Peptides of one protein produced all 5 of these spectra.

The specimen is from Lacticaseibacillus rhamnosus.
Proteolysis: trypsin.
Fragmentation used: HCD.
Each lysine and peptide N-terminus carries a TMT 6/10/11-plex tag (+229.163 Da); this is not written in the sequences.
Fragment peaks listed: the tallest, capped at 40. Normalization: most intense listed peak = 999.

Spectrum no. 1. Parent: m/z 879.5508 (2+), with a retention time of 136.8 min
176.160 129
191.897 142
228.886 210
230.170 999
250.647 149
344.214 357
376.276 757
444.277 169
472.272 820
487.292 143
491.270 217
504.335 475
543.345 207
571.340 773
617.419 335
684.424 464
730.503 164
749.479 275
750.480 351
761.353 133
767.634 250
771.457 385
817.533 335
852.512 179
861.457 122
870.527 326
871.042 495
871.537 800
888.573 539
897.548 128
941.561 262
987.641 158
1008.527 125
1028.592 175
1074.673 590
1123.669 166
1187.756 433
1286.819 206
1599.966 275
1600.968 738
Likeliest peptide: NQVISVASLLQK (99%)
Fragment annotation: 230.170 tag ion, 344.214 b1, 376.276 y1, 444.277 a2, 472.272 b2, 504.335 y2, 543.345 a3, 571.340 b3, 617.419 y3, 684.424 b4, 730.503 y4, 771.457 b5, 817.533 y5, 852.512 b6-18, 870.527 b6, 871.042 parent-17(2+), 871.537 y6-17, 888.573 y6, 941.561 b7, 987.641 y7, 1028.592 b8, 1074.673 y8, 1123.669 b9-18, 1187.756 y9, 1286.819 y10

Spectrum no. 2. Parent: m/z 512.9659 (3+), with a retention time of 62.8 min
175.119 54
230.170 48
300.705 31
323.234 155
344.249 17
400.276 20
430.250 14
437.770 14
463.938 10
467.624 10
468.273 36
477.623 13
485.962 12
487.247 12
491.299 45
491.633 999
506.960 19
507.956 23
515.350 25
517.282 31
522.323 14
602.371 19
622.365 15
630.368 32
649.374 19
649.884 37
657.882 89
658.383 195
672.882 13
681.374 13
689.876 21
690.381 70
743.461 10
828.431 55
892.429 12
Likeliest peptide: AESLM[Oxidation]DIKR (99%)
Fragment annotation: 175.119 y1, 230.170 tag ion, 323.234 y3(2+), 430.250 b2, 491.633 parent-64(3+), 506.960 parent-18(3+), 515.350 y2-17, 517.282 b3, 602.371 a4, 630.368 b4, 672.882 b8-18(2+), 743.461 y4-17, 828.431 b6-64, 892.429 b6

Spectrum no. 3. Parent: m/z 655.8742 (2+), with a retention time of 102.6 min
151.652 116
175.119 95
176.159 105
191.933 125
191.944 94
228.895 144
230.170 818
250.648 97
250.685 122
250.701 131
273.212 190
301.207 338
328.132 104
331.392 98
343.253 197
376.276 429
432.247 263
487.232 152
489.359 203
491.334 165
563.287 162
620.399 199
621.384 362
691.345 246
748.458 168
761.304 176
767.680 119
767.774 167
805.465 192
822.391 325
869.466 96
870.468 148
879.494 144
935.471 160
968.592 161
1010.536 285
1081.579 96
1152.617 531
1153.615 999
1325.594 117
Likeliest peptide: AMMQMIK (99%)
Fragment annotation: 230.170 tag ion, 273.212 a1, 301.207 b1, 376.276 y1, 432.247 b2, 489.359 y2, 563.287 b3, 620.399 y3, 691.345 b4, 748.458 y4, 822.391 b5, 879.494 y5, 935.471 b6, 1010.536 y6

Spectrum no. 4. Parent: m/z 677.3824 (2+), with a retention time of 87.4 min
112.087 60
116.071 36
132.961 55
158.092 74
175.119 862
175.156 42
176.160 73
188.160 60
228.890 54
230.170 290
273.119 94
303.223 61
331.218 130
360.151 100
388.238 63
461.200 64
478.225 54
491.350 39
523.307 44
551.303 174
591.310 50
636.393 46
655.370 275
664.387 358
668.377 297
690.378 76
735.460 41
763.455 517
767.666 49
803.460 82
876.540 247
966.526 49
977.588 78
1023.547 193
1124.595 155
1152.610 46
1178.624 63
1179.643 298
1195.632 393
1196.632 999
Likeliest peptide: TGYLVITSDR (99%)
Fragment annotation: 112.087 R-17 immonium, 158.092 y1-17, 175.119 y1, 230.170 tag ion, 273.119 y2-17, 303.223 a1, 331.218 b1, 360.151 y3-17, 388.238 b2, 461.200 y4-17, 478.225 y4, 523.307 a3, 551.303 b3, 591.310 y5, 636.393 a4, 664.387 b4, 668.377 parent-18(2+), 690.378 y6, 735.460 a5, 763.455 b5, 803.460 y7, 876.540 b6, 966.526 y8, 977.588 b7, 1023.547 y9, 1179.643 b9

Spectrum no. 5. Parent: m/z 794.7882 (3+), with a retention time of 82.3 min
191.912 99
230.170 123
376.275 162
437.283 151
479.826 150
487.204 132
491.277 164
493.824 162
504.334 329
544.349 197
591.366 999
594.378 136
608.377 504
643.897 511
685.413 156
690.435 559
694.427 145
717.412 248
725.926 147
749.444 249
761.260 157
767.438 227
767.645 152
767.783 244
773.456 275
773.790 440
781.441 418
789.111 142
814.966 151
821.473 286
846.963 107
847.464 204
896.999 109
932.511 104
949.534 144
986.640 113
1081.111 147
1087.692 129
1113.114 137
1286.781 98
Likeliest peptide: KTGQITQAM[Oxidation]QMVSGAK (99%)
Fragment annotation: 230.170 tag ion, 376.275 y1, 437.283 b4(2+), 493.824 b5(2+), 504.334 y3, 544.349 b6(2+), 591.366 y4, 608.377 b7(2+), 643.897 b8(2+), 690.435 y5, 717.412 b9(2+), 773.456 parent-64(3+), 773.790 parent-64(3+) isotope, 781.441 b10(2+), 789.111 parent-17(3+), 821.473 y6, 846.963 b11(2+), 847.464 b11(2+) isotope, 932.511 y7-17, 949.534 y7, 986.640 b5, 1087.692 b6, 1286.781 b8

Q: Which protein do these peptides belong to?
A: ATP synthase gamma chain (atpG, A0AAX0K471).

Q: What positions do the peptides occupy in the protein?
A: AESLMDIKR (2-10), KTGQITQAMQMVSGAK (17-32), NQVISVASLLQK (78-89), TGYLVITSDR (95-104), AMMQMIK (117-123).

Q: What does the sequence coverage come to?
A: Covered residues: 54/307 (18%).